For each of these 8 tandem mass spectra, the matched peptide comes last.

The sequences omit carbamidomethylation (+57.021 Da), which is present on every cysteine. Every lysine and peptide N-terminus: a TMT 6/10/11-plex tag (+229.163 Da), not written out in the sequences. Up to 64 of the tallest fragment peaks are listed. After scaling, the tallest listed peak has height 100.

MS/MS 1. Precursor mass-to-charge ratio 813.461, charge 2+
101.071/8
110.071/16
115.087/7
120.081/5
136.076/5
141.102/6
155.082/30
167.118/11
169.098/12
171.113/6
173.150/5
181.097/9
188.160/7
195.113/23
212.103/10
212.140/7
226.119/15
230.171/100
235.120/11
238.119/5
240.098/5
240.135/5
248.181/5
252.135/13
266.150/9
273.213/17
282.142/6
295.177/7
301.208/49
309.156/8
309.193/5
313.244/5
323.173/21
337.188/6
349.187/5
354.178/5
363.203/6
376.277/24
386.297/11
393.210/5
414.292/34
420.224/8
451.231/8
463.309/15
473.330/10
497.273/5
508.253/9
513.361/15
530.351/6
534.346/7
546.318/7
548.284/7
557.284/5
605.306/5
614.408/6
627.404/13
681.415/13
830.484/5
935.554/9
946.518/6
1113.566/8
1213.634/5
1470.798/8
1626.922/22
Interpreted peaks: 376.28 -> y1+; 463.31 -> y2+; 534.35 -> y3+; 681.42 -> y4+; 1113.57 -> y8+; 557.28 -> y8++; 301.21 -> b1+; 414.29 -> b2+; 513.36 -> b3+; 614.41 -> b4+; 830.48 -> b6+; 548.28 -> y8-H2O++; 273.21 -> a1+; 386.30 -> a2+; 120.08 -> Imm-F; 230.17 -> cleaved tag
Matches:
#1 AIVTTDDFASK [0.99]
Elemental formula: C67[13C]8H122N14[15N]2O23
Stretches of unproven order: T5-D6

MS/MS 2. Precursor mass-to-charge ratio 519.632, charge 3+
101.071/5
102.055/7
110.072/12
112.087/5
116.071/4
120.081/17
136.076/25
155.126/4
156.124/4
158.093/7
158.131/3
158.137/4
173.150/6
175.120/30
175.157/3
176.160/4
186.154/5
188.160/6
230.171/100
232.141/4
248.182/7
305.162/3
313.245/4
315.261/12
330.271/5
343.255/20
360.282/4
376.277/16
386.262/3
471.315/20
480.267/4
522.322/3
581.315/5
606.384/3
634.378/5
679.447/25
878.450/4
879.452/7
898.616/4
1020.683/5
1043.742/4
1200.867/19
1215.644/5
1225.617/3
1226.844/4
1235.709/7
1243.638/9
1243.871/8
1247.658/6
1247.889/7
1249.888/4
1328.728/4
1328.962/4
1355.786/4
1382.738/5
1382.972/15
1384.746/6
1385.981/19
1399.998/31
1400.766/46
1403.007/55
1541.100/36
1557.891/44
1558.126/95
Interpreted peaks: 175.12 -> y1+; 679.45 -> y3+; 343.26 -> b1+; 471.32 -> b2+; 634.38 -> b3+; 878.45 -> b5+; 1235.71 -> b6+; 158.09 -> y1-NH3+; 305.16 -> y2-NH3+; 315.26 -> a1+; 606.38 -> a3+; 101.07 -> Imm-Q; 102.06 -> Imm-E; 112.09 -> Imm-R-NH3; 120.08 -> Imm-F; 136.08 -> Imm-Y; 230.17 -> cleaved tag
Matches:
#1 LQYEDKFR [0.99]
Elemental formula: C66[13C]8H115N15[15N]2O19
Stretches of unproven order: E4-D5

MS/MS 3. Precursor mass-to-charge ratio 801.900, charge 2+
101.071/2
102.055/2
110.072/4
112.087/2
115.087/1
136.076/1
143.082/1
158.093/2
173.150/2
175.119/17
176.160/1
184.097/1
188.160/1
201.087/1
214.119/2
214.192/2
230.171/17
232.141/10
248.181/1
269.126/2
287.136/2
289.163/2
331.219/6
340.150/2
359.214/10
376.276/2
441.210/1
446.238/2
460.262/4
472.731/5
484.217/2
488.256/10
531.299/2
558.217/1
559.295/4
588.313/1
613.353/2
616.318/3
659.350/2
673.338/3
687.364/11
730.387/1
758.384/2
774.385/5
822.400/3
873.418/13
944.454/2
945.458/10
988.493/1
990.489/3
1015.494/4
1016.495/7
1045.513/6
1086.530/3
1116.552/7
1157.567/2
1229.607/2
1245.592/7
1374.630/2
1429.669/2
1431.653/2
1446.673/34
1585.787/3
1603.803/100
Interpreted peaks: 175.12 -> y1+; 446.24 -> y4+; 588.31 -> y6+; 659.35 -> y7+; 730.39 -> y8+; 359.21 -> b1+; 488.26 -> b2+; 559.30 -> b3+; 616.32 -> b4+; 673.34 -> b5+; 873.42 -> b7+; 944.45 -> b8+; 1015.49 -> b9+; 1086.53 -> b10+; 1157.57 -> b11+; 158.09 -> y1-NH3+; 287.14 -> y2-NH3+; 331.22 -> a1+; 460.26 -> a2+; 531.30 -> a3+; 214.12 -> int AAA; 102.06 -> Imm-E; 112.09 -> Imm-R-NH3; 230.17 -> cleaved tag
Matches:
#1 EEAGGEAAAAAAAER [0.99]
Elemental formula: C62[13C]4H108N19[15N]O26
Stretches of unproven order: E6-A7, A12-E14

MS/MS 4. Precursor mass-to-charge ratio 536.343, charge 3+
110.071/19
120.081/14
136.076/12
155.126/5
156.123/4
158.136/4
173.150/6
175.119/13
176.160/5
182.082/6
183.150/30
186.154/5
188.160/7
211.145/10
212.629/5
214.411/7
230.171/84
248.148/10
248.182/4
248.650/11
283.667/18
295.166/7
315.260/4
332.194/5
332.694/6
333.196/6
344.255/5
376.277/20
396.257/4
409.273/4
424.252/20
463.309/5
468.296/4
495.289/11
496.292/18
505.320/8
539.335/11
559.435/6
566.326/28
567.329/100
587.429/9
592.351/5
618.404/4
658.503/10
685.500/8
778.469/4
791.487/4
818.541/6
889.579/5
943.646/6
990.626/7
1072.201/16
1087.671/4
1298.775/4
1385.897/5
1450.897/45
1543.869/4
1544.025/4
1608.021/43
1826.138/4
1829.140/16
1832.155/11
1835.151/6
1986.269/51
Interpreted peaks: 376.28 -> y1+; 505.32 -> y2+; 618.40 -> y3+; 587.43 -> b1+; 409.27 -> b3++; 559.44 -> a1+; 658.50 -> a2+; 230.17 -> cleaved tag
Matches:
#1 KVMATIEK [0.90]
Elemental formula: C64[13C]12H134N13[15N]3O18S
Stretches of unproven order: V2-M3, A4-T5

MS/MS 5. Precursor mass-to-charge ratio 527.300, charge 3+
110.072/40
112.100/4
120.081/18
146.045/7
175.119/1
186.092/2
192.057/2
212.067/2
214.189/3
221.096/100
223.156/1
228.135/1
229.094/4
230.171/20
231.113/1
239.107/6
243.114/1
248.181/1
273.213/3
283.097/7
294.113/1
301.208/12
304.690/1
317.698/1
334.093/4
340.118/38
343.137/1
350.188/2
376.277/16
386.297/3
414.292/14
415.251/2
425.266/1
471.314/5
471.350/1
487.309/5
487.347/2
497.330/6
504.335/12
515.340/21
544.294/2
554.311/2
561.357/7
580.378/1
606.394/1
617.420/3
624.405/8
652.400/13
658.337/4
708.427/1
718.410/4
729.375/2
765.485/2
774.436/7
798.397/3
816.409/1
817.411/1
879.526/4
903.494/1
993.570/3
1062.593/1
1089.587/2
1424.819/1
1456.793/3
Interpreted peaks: 376.28 -> y1+; 504.34 -> y2+; 617.42 -> y3+; 301.21 -> b1+; 415.25 -> b2+; 544.29 -> b3+; 658.34 -> b4+; 729.38 -> b5+; 816.41 -> b6+; 487.31 -> y2-NH3+; 798.40 -> b6-H2O+; 273.21 -> a1+; 120.08 -> Imm-F; 230.17 -> cleaved tag
Matches:
#1 ANENASFLQK [0.99]
Elemental formula: C64[13C]8H116N16[15N]2O21
Stretches of unproven order: none

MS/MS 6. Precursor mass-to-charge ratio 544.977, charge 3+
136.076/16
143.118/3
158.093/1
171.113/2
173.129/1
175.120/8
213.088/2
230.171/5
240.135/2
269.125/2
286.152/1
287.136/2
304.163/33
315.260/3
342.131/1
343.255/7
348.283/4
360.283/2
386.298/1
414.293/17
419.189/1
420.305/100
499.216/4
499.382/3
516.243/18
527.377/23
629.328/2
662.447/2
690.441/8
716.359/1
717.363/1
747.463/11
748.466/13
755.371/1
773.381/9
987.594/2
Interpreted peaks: 175.12 -> y1+; 304.16 -> y2+; 419.19 -> y3+; 516.24 -> y4+; 629.33 -> y5+; 716.36 -> y6+; 773.38 -> y7+; 343.26 -> b1+; 414.29 -> b2+; 527.38 -> b3+; 690.44 -> b4+; 747.46 -> b5+; 158.09 -> y1-NH3+; 286.15 -> y2-H2O+; 287.14 -> y2-NH3+; 499.22 -> y4-NH3+; 755.37 -> y7-H2O+; 315.26 -> a1+; 386.30 -> a2+; 499.38 -> a3+; 662.45 -> a4+; 143.12 -> int GL-CO; 171.11 -> int GL; 213.09 -> int PD; 342.13 -> int PDE; 136.08 -> Imm-Y; 230.17 -> cleaved tag
Matches:
#1 IALYGLGSIPDER [0.99]
Elemental formula: C71[13C]4H122N17[15N]O22
Stretches of unproven order: none

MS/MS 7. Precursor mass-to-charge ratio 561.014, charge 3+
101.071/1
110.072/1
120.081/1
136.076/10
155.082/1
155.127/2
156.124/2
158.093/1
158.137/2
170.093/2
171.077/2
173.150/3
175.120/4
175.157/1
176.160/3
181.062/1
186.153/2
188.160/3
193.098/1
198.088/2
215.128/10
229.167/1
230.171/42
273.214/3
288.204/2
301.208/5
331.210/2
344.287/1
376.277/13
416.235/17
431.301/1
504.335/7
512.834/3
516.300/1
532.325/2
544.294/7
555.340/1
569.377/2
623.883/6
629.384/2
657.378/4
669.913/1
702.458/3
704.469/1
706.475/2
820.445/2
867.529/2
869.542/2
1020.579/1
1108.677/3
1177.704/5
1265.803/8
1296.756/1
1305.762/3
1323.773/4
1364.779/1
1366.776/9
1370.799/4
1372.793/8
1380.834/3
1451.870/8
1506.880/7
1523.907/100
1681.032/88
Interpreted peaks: 376.28 -> y1+; 504.34 -> y2+; 431.30 -> y3++; 512.83 -> y4++; 569.38 -> y5++; 1265.80 -> y6+; 1380.83 -> y7+; 301.21 -> b1+; 416.24 -> b2+; 544.29 -> b3+; 657.38 -> b4+; 820.45 -> b5+; 1177.70 -> b6+; 1305.76 -> b7+; 273.21 -> a1+; 516.30 -> a3+; 629.38 -> a4+; 555.34 -> precursor-NH3+++; 1681.03 -> precursor+; 101.07 -> Imm-Q; 136.08 -> Imm-Y; 230.17 -> cleaved tag
Matches:
#1 ADQLYKQK [0.99]
Elemental formula: C68[13C]12H132N15[15N]3O20
Stretches of unproven order: none

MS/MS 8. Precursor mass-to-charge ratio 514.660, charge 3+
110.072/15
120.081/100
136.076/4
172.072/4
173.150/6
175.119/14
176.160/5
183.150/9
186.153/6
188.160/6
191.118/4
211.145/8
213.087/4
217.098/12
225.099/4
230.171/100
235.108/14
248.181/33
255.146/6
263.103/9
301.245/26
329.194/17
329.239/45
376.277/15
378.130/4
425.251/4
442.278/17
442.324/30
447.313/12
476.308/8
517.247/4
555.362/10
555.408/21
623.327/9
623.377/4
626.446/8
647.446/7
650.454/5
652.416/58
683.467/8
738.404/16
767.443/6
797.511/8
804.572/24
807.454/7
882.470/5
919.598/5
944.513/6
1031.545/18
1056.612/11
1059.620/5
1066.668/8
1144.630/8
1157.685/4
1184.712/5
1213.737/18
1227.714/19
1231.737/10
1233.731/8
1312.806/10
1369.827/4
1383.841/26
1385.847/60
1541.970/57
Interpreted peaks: 376.28 -> y1+; 447.31 -> y2+; 804.57 -> y3+; 919.60 -> y4+; 1066.67 -> y5+; 1213.74 -> y6+; 329.24 -> b1+; 476.31 -> b2+; 623.38 -> b3+; 738.40 -> b4+; 301.25 -> a1+; 1541.97 -> precursor+; 120.08 -> Imm-F; 230.17 -> cleaved tag
Matches:
#1 VFFDKAK [0.99]
Elemental formula: C66[13C]12H123N12[15N]3O16
Stretches of unproven order: none

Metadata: The sample material stems from Homo sapiens. The protein sample was treated with trypsin for digestion. The mass spectrometer was Q Exactive HF-X. Multiply charged fragments may be listed at their singly charged m/z, since the data were charge-deconvoluted.